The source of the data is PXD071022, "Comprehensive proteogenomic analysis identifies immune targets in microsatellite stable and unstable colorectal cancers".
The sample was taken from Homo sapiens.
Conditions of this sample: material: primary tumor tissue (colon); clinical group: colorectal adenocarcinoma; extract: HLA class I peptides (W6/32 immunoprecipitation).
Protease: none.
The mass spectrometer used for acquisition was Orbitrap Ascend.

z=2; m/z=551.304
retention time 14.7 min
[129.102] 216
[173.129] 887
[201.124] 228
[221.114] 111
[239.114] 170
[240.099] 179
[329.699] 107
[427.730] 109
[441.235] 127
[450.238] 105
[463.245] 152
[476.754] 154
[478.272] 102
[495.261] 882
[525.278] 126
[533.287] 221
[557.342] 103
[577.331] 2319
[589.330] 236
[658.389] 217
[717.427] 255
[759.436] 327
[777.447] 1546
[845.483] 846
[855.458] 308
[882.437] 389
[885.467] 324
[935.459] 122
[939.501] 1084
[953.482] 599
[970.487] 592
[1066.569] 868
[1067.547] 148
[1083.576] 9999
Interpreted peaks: y5+ = 589.330; y6+ +K = 717.427; y7+ +Q = 845.483; b7++ = 450.238; y8-H2O++ = 478.272; b2-H2O+ = 239.114; b2-NH3+ = 240.099; b7-NH3+ = 882.437; b7-H2O++ = 441.235; b8-NH3+ = 953.482; b8-H2O++ = 476.754
Candidates:
  QQQKRTEAL, 0.99
Modified residues: none
Calculated mass: 1100.5938 Da
Share of listed intensity explained: 13%
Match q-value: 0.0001
Source protein: Protein SCO2 homolog, mitochondrial (SCO2, O43819)
Location: 86-94
Observed mass: 1100.593 Da
Order taken from the database: R5-E7, A8-L9